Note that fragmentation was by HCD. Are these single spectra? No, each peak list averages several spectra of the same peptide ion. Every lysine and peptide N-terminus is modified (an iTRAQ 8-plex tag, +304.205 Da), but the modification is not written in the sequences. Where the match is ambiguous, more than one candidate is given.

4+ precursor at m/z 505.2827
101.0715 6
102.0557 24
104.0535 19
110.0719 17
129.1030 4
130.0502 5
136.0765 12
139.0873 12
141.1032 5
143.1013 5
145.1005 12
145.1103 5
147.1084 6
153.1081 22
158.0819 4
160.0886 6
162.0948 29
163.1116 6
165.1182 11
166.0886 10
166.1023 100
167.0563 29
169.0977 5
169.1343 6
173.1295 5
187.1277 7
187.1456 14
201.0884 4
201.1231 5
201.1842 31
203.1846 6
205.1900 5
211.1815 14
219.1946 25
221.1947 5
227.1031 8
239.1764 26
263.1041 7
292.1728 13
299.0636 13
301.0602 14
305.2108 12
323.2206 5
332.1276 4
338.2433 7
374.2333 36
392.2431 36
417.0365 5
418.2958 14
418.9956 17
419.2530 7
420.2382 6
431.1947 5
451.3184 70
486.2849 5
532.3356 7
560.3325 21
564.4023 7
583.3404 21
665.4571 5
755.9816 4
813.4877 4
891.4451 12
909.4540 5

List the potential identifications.
SPAFDSIMAETLK 99%

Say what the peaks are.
{"451.3184": "y1", "392.2431": "b1", "102.0557": "immonium E", "560.3325": "b3", "104.0535": "immonium M", "891.4451": "b6-H2O", "305.2108": "cleaved tag", "532.3356": "a3", "564.4023": "y2", "665.4571": "y3", "909.4540": "b6", "431.1947": "int PAFD", "332.1276": "int MAE"}

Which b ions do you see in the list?
b1, b3 and b6.

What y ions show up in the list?
y1, y2 and y3.

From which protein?
Periplasmic oligopeptide-binding protein OppA (oppA, P23843), residues 469 to 481.